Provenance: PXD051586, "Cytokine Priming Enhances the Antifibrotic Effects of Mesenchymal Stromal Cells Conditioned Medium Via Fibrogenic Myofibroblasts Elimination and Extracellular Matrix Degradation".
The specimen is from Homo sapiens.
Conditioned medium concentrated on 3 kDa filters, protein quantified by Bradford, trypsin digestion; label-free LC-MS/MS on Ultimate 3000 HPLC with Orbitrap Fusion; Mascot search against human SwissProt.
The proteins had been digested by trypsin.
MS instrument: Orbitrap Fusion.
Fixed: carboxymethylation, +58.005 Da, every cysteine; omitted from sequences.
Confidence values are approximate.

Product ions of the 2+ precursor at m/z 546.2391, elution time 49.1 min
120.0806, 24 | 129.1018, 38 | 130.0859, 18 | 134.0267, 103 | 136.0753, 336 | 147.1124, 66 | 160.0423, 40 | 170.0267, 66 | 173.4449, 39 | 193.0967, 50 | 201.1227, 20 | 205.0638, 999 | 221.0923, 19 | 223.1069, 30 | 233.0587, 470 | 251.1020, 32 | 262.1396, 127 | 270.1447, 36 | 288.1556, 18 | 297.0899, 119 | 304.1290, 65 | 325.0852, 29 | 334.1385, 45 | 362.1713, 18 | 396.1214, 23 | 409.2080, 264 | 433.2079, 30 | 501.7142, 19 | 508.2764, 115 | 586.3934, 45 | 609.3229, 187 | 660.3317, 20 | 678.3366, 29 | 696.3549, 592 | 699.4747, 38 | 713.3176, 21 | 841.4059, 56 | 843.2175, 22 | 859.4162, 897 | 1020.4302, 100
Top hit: ACYSTVFDK - almost certain, 99%
PTMs: only the fixed ones
Formula: C48H70N10O17S
Mass error: -0.4 ppm
Share of listed intensity explained: 88%
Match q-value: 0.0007
Source protein: Albumin (ALB, P02769)
Location: 391-399
Organism: Bos taurus
Order not fixed by the main ion series: none
Ions assigned:
120.0806 → imm F
129.1018 → y1-H2O
130.0859 → y1-NH3
136.0753 → imm Y
147.1124 → y1
201.1227 → internal TV
205.0638 → a2
223.1069 → internal YS-CO
233.0587 → b2
251.1020 → internal YS
262.1396 → y2
270.1447 → internal STV-H2O
288.1556 → internal STV
297.0899 → internal CY-CO
325.0852 → internal CY
362.1713 → internal VFD
396.1214 → b3
409.2080 → y3
501.7142 → y8-H2O++
508.2764 → y4
609.3229 → y5
696.3549 → y6
841.4059 → y7-H2O
859.4162 → y7
1020.4302 → y8